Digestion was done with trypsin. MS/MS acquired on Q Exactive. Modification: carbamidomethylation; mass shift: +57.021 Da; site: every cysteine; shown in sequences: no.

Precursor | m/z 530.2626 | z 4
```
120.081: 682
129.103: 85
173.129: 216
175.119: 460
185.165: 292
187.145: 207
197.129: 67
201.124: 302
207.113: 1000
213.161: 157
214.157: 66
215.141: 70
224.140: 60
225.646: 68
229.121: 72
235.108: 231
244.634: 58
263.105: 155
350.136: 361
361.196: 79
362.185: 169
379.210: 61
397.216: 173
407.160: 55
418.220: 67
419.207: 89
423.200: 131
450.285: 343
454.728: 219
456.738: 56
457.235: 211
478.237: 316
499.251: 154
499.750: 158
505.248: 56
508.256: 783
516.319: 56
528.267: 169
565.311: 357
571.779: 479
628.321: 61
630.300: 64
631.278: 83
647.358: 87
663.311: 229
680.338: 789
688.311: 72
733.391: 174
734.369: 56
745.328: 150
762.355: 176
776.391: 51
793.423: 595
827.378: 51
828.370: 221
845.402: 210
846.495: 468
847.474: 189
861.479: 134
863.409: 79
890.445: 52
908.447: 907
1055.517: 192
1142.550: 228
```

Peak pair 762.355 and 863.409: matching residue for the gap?
gap=101.054; residue=threonine (T); residue mass=101.048

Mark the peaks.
{"y1 +R": 175.119, "y3 +FK": 450.285, "y3(2+)": 225.646, "y4 +D": 565.311, "y5 +D": 680.338, "y6 +L": 793.423, "y6(2+)": 397.216, "y7 +D": 908.447, "y7(2+)": 454.728, "y8 +F": 1055.517, "y8(2+)": 528.267, "y9 +S": 1142.550, "y9(2+)": 571.779, "y10(2+) +I": 628.321, "b3 +QIH": 379.210, "b8": 762.355, "b9 +T": 863.409, "b13(2+)": 663.311, "y6-NH3": 776.391, "y7-H2O": 890.445, "b2-H2O": 224.140, "b3-H2O": 361.196, "b3-NH3": 362.185, "b4-H2O": 418.220, "b4-NH3": 419.207, "b6-H2O": 630.300, "b7-NH3": 688.311, "b8-NH3": 745.328, "b9-H2O(2+)": 423.200, "a2": 214.157, "int. IS-CO": 173.129, "int. TI-CO": 187.145, "int. TI-H2O": 197.129, "int. IS": 201.124, "int. SF-CO": 207.113, "int. TI": 215.141, "int. DL": 229.121, "int. SF": 235.108, "int. FD": 263.105, "int. SFD": 350.136, "immonium F": 120.081}

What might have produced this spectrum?
QIHGPDGGTISFDLDDFKR
Estimated probability: 99%
Runners-up: nothing close